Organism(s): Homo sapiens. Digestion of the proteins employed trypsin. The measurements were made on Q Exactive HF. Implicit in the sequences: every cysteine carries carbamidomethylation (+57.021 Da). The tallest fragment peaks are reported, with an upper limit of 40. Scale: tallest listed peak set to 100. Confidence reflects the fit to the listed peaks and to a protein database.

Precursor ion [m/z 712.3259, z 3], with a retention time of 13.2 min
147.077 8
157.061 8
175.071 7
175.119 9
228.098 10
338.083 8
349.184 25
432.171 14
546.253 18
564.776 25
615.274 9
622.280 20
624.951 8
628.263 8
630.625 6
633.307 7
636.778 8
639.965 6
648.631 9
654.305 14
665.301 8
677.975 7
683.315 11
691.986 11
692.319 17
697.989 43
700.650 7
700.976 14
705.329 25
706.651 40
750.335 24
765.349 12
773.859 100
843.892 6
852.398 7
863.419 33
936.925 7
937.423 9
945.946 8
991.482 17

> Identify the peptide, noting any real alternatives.
1. SSAGER[Deamidated]HGSHHQLQSADSSR	strong, 90%

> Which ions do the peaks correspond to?
147.077 is a2+, 157.061 is b2-H2O+, 175.071 is b2+, 175.119 is y1+, 228.098 is b3-H2O+, 349.184 is y3+, 432.171 is b5+, 564.776 is y10++, 622.280 is y6+, 628.263 is b12-NH3++, 630.625 is y17+++, 633.307 is y11++, 636.778 is b12++, 654.305 is y18+++, 683.315 is y19+++, 705.329 is y13++, 706.651 is p-NH3+++, 750.335 is y7+, 765.349 is y14-NH3++, 773.859 is y14++, 843.892 is y15-NH3++, 852.398 is y15++, 863.419 is y8+, 936.925 is y17-NH3++, 937.423 is b18++, 991.482 is y9+